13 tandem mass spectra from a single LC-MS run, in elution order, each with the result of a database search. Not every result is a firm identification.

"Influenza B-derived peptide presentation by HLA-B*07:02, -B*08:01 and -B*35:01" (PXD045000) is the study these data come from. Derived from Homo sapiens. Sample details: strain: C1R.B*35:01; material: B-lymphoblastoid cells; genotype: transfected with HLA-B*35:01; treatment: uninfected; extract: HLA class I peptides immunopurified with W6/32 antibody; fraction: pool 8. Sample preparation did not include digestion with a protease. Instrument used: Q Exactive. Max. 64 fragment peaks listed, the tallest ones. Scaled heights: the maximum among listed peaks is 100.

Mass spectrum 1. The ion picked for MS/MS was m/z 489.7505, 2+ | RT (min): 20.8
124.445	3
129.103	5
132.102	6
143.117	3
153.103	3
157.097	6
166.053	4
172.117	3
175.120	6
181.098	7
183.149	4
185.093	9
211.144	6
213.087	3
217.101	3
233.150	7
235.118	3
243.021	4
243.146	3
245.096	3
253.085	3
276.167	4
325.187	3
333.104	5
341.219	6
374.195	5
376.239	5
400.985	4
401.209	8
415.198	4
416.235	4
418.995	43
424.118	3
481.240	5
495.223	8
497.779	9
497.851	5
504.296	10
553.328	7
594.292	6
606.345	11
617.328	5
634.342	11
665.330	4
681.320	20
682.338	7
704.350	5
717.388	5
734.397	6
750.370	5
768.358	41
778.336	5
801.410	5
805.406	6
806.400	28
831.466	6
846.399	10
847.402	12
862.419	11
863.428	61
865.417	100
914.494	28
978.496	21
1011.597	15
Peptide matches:
1) IPSSVNKSM[+15.9949] [confident]
Mass error: +1.3 ppm
Order not shown by the fragments: N6-K7
Peak annotations:
- y1, 166.053
- a2, 183.149
- b2, 211.144
- y2, 253.085
- precursor-NH3^2+, 481.240
- y4, 495.223
- y5, 594.292
- y6-CH4SO, 617.328
- y6, 681.320
- y7, 768.358
- y8-CH4SO, 801.410
- y8-H2O, 847.402
- y8, 865.417
- precursor, 978.496

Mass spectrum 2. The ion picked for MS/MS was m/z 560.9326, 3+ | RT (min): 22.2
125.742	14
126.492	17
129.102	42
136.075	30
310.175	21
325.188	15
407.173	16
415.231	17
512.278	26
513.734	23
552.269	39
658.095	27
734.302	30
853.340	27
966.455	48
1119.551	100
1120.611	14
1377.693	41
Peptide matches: no peptide assigned

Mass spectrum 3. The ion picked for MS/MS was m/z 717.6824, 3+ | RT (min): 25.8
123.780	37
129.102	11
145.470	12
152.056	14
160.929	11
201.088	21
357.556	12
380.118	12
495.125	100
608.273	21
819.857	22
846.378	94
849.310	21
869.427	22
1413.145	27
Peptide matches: none found

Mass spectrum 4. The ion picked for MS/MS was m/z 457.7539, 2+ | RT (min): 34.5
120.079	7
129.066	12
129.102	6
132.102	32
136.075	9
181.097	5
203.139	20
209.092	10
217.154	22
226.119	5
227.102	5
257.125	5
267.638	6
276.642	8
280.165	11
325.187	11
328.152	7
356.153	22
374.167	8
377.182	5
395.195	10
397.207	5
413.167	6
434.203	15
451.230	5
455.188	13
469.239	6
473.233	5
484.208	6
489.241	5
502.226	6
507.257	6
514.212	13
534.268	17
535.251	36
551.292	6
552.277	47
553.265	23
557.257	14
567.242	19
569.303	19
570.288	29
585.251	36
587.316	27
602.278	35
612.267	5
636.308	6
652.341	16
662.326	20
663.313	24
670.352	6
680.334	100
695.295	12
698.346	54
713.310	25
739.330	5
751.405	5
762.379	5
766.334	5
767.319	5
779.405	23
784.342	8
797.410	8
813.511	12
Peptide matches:
1) QPVSGTQVV [fairly confident]
Mass error: +6.9 ppm
Order not shown by the fragments: Q1-P2, S4-G5
Peak annotations:
- b2-NH3, 209.092
- y2, 217.154
- b2, 226.119
- b3, 325.187
- internal SGTQ, 374.167
- b4-NH3, 395.195
- b5-H2O, 451.230
- b5, 469.239
- b6-H2O, 552.277
- b6-NH3, 553.265
- b6, 570.288
- a7, 670.352
- b7-H2O, 680.334
- b7, 698.346
- b8-H2O, 779.405
- b8, 797.410

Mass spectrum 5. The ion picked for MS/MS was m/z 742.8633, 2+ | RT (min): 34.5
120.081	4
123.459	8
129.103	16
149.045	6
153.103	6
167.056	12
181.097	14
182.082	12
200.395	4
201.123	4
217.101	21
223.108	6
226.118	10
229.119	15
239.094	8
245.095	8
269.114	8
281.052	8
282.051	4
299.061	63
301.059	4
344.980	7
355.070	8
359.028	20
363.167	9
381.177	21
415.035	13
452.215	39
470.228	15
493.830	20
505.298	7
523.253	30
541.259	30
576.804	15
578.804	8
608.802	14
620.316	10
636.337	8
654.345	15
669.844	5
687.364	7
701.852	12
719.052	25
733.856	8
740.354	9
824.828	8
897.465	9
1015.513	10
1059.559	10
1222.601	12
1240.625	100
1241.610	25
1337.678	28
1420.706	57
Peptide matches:
1) M[+15.9949]PPQFKKDLDSY [fairly confident]
Mass error: +7.0 ppm
Order not shown by the fragments: P3-Q4, F5-K6, K7-D10
Peak annotations:
- immonium F, 120.081
- b2-CH4SO, 181.097
- y1, 182.082
- a2, 217.101
- b2, 245.095
- y2, 269.114
- b10^2+, 608.802
- precursor-H2O^2+, 733.856
- y6, 740.354
- y8, 1015.513
- y10, 1240.625
- y11, 1337.678

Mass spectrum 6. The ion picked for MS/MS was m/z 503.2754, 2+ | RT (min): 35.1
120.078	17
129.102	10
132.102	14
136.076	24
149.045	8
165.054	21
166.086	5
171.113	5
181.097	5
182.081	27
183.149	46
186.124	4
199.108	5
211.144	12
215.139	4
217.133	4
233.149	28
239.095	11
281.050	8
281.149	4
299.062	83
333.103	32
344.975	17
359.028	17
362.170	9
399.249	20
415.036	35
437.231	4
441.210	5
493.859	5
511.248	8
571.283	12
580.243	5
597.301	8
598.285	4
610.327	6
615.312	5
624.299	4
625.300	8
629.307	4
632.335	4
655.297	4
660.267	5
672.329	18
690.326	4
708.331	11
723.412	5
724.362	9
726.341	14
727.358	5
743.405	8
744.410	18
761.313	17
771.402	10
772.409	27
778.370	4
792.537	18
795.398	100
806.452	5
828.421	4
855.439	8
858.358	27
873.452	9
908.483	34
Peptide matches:
1) PIAGRDITY [confident]
Mass error: +7.1 ppm
Order not shown by the fragments: G4-D6
Peak annotations:
- immonium Y, 136.076
- y1, 182.081
- a2, 183.149
- b2, 211.144
- b6, 610.327
- b7, 723.412
- y6, 724.362
- y7-NH3, 778.370
- y7, 795.398
- b8-H2O, 806.452
- y8, 908.483

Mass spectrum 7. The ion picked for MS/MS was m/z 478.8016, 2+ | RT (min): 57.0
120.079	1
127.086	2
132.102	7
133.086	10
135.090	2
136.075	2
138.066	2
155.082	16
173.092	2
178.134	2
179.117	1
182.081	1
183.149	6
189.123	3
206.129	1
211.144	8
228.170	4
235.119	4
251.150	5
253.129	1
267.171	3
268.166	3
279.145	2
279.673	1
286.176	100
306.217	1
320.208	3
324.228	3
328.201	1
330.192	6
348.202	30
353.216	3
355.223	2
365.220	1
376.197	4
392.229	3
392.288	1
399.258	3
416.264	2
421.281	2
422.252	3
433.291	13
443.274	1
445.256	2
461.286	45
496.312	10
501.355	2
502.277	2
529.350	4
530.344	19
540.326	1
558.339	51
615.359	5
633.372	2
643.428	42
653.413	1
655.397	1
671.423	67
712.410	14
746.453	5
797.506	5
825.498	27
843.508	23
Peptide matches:
1) LLPPIHPGL [tentative]
2) LPPIHPGLL [doubtful]
3) LPIPHPGLL [doubtful]
Peak annotations for the first candidate:
- internal PG-CO, 127.086
- y1, 132.102
- internal PG, 155.082
- internal LP-CO, 183.149
- y2, 189.123
- internal LP, 211.144
- internal HP, 235.119
- internal IH, 251.150
- y3-H2O, 268.166
- y3, 286.176
- b3-H2O, 306.217
- b3, 324.228
- internal PIH, 348.202
- b4, 421.281
- internal PPIH, 445.256
- internal PIHPG, 502.277
- y6, 633.372
- a6, 643.428
- b6-H2O, 653.413
- b6, 671.423
- a8, 797.506
- b8, 825.498
- y8, 843.508

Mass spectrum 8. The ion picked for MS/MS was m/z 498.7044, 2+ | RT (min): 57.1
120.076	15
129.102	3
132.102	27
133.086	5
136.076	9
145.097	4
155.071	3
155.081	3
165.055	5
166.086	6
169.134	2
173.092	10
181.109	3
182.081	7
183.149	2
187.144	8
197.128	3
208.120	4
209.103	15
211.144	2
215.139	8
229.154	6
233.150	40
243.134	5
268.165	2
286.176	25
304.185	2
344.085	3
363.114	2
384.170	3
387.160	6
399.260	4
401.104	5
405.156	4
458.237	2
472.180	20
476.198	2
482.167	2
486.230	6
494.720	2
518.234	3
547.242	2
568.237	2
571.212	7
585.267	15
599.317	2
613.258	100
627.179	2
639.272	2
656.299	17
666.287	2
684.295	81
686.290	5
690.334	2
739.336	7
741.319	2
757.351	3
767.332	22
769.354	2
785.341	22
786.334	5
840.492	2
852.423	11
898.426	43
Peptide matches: unidentified

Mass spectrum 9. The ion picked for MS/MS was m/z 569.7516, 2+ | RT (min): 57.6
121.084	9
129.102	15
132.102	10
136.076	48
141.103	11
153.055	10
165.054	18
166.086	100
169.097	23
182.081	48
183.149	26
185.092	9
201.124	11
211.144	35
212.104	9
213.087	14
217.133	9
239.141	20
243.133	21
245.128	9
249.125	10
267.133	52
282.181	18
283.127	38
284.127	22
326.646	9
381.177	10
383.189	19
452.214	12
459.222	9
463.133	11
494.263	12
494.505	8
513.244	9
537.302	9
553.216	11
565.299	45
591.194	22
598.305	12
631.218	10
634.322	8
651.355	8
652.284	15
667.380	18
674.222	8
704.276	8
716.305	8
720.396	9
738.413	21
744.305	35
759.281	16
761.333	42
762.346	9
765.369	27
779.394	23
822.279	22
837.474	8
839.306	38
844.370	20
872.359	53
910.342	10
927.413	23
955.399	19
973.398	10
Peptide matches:
1) LPSMPSCQEF [tentative]
2) EAAEDNELTF [doubtful]
More than one sequence is compatible with the scan.
Peak annotations for the first candidate:
- y1, 166.086
- a2, 183.149
- b2, 211.144
- b7, 716.305
- b8, 844.370
- y8-H2O, 910.342
- b9-H2O, 955.399

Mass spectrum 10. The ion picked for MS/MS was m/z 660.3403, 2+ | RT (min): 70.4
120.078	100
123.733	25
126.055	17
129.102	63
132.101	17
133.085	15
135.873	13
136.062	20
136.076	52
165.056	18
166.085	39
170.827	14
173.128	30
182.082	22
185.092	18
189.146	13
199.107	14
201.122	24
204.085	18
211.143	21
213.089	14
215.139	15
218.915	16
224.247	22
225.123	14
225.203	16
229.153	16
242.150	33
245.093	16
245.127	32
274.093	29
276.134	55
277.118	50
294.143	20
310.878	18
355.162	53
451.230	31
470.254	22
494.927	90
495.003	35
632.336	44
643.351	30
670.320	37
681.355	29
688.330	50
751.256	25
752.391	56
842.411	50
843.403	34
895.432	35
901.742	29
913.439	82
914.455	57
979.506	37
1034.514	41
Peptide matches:
1) FPEQSVPGALQF [confident]
Mass error: +7.8 ppm
Order not shown by the fragments: F1-P2, E3-V6, P7-G8
Peak annotations:
- immonium F, 120.078
- y1, 166.085
- internal GAL, 242.150
- b2, 245.127
- y2-H2O, 276.134
- y2-NH3, 277.118
- y2, 294.143
- internal PEQ, 355.162
- y6, 632.336
- b6-H2O, 670.320
- b6, 688.330
- b8, 842.411
- b9-H2O, 895.432
- b9, 913.439

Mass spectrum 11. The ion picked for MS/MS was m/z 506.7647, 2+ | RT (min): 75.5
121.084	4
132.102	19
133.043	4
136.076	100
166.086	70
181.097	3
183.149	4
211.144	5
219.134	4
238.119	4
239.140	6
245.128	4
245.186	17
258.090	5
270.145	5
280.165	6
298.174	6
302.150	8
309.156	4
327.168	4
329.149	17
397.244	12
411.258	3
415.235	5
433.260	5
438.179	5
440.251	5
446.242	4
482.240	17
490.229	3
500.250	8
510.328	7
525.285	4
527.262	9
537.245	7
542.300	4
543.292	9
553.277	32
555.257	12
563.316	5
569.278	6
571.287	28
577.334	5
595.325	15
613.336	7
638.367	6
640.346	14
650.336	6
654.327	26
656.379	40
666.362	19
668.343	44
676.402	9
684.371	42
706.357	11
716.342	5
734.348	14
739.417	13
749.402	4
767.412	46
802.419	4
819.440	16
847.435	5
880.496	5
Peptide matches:
1) LPFGPTAYF [fairly confident]
Mass error: +8.2 ppm
Order not shown by the fragments: L1-P2, F3-G4, P5-T6
Peak annotations:
- immonium Y, 136.076
- y1, 166.086
- a2, 183.149
- b2, 211.144
- internal PTA, 270.145
- internal PFG, 302.150
- internal GPTA, 327.168
- y2, 329.149
- b4, 415.235
- internal PFGPT, 500.250
- internal PFGPTA, 571.287
- b6-H2O, 595.325
- b6, 613.336
- a7, 656.379
- b7-H2O, 666.362
- b7, 684.371
- a8, 819.440
- b8, 847.435

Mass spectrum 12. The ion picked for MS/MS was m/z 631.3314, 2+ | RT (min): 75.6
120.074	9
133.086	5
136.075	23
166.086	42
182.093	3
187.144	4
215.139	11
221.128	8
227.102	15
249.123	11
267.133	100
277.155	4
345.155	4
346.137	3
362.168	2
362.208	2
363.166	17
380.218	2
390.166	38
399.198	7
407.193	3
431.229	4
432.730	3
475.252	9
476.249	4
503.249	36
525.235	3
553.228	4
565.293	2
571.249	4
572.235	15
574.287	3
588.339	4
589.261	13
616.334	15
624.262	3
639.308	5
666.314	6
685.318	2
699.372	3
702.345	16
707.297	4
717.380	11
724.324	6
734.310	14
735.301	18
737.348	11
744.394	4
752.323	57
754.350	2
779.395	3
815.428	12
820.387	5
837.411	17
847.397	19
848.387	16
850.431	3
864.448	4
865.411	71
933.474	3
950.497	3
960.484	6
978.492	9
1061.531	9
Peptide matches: no peptide assigned

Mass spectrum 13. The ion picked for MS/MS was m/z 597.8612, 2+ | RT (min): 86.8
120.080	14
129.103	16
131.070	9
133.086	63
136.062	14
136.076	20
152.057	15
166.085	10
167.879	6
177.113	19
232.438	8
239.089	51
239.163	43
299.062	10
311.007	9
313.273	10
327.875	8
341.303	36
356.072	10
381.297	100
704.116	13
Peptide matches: none found